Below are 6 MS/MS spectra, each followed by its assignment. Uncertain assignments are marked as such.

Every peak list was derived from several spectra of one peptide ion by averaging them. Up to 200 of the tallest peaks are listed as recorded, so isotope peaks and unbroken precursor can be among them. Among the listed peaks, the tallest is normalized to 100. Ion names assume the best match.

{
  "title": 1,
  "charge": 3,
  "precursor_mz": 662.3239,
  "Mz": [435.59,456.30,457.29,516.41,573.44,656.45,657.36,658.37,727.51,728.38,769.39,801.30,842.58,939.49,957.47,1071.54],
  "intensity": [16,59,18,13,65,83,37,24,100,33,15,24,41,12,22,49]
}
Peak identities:
- 456.30: y4+
- 656.45: y6+ +LS
- 727.51: y7+ +A
- 842.58: y8+ +D
- 957.47: y9+ +N[Deamidated]
- 1071.54: y10+ +N
- 939.49: y9-H2O+
- 769.39: b7-NH3+
- 457.29: y4+ isotope
- 728.38: y7+ isotope
Call: QQASLEEQNN[Deamidated]DALSPAIR
Certainty: likely, 70%
Other contenders: QQASLEEQN[Deamidated]NDALSPAIR (unlikely, 20%)
The fragments leave the site open.
Organism: Escherichia coli

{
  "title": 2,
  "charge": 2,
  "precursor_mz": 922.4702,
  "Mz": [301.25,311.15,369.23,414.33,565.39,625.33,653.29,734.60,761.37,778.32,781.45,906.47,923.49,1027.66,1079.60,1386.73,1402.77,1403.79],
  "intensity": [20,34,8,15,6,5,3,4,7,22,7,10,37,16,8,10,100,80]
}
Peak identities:
- 778.32: y7+
- 906.47: y8+ +Q
- 653.29: y12++
- 1402.77: y13+ +P
- 761.37: y7-NH3+
- 311.15: b4-H2O+
- 301.25: a4+
- 414.33: a5+
- 1403.79: y13+ isotope
Call: GGTLIPVQTAQGVSNNC[Carbamidomethyl]K
Certainty: possible, 60%
Other contenders: another sequence or form (possible, 40%)

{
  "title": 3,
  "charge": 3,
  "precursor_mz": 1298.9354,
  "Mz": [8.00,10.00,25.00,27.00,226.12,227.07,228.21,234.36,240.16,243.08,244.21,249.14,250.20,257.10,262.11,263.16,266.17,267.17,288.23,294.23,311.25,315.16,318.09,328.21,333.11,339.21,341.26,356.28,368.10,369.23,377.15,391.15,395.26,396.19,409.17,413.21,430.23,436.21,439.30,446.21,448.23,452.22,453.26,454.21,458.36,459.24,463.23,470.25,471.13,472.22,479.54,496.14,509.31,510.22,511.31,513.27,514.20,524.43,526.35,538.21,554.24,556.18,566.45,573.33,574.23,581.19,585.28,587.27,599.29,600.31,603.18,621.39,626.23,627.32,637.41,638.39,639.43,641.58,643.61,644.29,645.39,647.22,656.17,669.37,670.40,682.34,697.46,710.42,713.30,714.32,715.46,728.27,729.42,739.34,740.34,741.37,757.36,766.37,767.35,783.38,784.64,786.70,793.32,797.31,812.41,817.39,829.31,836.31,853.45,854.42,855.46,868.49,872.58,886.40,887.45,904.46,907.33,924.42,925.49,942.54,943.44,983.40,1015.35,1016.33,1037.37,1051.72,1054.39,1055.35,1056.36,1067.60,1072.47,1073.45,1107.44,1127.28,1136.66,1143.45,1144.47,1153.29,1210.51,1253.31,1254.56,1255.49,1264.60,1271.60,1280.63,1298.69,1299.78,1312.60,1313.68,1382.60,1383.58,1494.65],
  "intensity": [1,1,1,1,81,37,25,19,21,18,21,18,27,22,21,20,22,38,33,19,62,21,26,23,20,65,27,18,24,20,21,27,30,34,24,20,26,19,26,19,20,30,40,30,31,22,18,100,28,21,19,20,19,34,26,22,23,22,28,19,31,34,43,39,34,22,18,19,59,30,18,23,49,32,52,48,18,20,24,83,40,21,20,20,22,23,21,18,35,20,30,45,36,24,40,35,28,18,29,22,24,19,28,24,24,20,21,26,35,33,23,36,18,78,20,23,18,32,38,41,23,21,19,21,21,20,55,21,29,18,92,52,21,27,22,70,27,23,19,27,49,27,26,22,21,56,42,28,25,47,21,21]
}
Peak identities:
- 333.11: y3+ +QDA
- 470.25: y4+ +H
- 599.29: y5+ +E
- 728.27: y6+ +E
- 829.31: y7+ +T
- 886.40: y8+ +G
- 1015.35: y9+ +E
- 1072.47: y10+ +G
- 1143.45: y11+ +A
- 1271.60: y12+ +Q
- 644.29: b6+
- 942.54: b9+ +NLA
- 1312.60: b23++
- 315.16: y3-H2O+
- 513.27: b5-H2O+
- 853.45: b8-H2O+
- 925.49: b9-NH3+
- 471.13: y4+ isotope
- 600.31: y5+ isotope
- 645.39: b6+ isotope
- 887.45: y8+ isotope
- 943.44: b9+ isotope
- 1073.45: y10+ isotope
- 1144.47: y11+ isotope
Call: GTFPQLNLAPVNFDALFMN[Deamidated]YLQQQAGEGTEEHQDA
Certainty: likely, 75%
Other contenders: GTFPQLNLAPVN[Deamidated]FDALFMNYLQQQAGEGTEEHQDA (unlikely, 10%); another sequence or form (unlikely, 15%)
The fragments leave the site open.
Organism: Escherichia coli

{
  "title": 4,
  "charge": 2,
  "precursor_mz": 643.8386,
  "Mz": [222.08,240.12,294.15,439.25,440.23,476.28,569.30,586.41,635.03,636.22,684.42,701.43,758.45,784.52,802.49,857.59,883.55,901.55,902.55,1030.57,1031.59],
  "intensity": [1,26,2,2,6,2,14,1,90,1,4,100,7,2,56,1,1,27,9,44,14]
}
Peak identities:
- 476.28: y4+
- 701.43: y7+ +PAG
- 802.49: y8+ +T
- 901.55: y9+ +V
- 1030.57: y10+ +E
- 684.42: y7-NH3+
- 883.55: y9-H2O+
- 240.12: b2-NH3+
- 569.30: b5-NH3+
- 635.03: precursor-H2O++
- 902.55: y9+ isotope
- 1031.59: y10+ isotope
Call: QQEVTPAGTSIR
Certainty: probable, 90%
PTMs: none; Molecular formula: C53H91N17O20; Backbone bonds with an ion: 5 of 11; Organism: Escherichia coli

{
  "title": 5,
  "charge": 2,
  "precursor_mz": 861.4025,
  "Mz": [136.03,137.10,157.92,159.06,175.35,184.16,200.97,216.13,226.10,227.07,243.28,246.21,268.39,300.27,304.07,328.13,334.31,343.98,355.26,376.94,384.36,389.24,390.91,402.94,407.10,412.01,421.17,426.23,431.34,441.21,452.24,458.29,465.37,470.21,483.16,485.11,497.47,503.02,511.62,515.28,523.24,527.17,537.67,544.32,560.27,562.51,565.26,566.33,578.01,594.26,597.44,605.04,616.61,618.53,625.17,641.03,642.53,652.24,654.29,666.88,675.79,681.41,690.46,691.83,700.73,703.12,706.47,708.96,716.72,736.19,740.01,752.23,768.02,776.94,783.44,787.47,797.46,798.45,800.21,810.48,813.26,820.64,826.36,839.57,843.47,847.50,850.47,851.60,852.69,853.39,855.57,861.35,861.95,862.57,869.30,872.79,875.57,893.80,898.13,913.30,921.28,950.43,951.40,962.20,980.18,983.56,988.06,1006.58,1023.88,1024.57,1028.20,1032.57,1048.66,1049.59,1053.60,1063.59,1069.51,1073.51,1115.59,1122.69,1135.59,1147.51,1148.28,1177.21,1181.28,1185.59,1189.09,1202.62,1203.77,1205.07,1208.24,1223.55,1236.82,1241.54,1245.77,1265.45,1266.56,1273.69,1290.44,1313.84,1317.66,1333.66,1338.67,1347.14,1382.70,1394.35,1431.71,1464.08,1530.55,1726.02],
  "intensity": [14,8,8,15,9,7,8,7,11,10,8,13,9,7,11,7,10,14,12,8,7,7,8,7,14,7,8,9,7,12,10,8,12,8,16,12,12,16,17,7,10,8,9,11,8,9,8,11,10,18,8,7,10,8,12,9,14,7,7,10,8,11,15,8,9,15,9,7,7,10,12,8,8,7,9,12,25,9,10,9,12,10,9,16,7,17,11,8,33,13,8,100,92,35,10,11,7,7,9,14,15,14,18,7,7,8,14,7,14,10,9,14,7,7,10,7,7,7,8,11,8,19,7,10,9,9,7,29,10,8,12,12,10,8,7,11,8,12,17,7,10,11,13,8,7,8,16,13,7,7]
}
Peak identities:
- 175.35: y1+ +R
- 1032.57: y9+
- 1202.62: y11+ +GI
- 797.46: y14++ +YDI
- 407.10: b3+ +QYD
- 1185.59: y11-NH3+
- 389.24: b3-H2O+
- 560.27: b5-NH3+
- 690.46: b6+ or y6+
- 852.69: precursor-H2O++
- 136.03: Imm-Y
- 1203.77: y11+ isotope
Call: QYDIGINIDAEEADR
Certainty: probable, 90%
PTMs: none; Molecular formula: C72H112N20O29; Backbone bonds with an ion: 5 of 14

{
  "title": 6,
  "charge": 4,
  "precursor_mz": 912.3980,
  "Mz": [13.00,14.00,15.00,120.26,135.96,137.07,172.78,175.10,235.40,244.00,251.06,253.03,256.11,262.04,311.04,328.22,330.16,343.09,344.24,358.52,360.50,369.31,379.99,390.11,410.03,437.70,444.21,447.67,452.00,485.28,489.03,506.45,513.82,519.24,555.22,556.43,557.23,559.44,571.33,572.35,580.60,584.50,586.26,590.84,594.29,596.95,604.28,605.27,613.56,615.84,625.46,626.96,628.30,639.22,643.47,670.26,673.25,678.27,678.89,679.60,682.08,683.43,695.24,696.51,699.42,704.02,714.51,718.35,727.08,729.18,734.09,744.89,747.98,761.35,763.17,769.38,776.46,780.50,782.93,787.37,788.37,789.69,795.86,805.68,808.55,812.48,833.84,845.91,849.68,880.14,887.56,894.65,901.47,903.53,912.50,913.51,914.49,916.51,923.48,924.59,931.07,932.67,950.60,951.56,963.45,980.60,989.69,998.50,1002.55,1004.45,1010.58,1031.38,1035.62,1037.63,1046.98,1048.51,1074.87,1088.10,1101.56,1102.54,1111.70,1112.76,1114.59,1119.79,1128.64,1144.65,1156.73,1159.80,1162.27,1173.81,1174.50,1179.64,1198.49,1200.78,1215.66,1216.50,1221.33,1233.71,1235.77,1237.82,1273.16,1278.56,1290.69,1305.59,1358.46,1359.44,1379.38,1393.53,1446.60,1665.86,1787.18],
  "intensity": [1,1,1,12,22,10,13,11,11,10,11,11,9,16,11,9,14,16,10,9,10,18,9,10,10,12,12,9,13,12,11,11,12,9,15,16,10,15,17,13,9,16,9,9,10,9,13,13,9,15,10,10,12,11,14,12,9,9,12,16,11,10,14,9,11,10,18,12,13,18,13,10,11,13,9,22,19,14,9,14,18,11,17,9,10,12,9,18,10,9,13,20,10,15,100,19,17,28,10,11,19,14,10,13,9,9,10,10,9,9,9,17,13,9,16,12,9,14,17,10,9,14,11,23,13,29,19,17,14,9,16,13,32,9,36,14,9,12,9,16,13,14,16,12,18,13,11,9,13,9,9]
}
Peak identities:
- 175.10: y1+ +R
- 519.24: y4+ +EQS
- 769.38: y6+ +SY
- 916.51: y7+ +F
- 1031.38: y8+ +D
- 1144.65: y9+ +L
- 1215.66: y10+ +A
- 1173.81: y20++
- 1237.82: y22++ +GA
- 360.50: b6++
- 923.48: b8+ +GF
- 1010.58: b9+ +S
- 615.84: b11++ +YG
- 120.26: Imm-F
- 1216.50: y10+ isotope
Call: HDTSDYGFSYGAGLQFN[Deamidated]PMENVALDFSYEQSR
Certainty: possible, 60%
Other contenders: HDTSDYGFSYGAGLQFNPMEN[Deamidated]VALDFSYEQSR (possible, 40%)
The fragments leave the site open.
Organism: Escherichia coli

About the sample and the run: Sample: Escherichia coli. For these spectra the fragmentation method was HCD. Expect fragment mass errors of up to 0.5 m/z.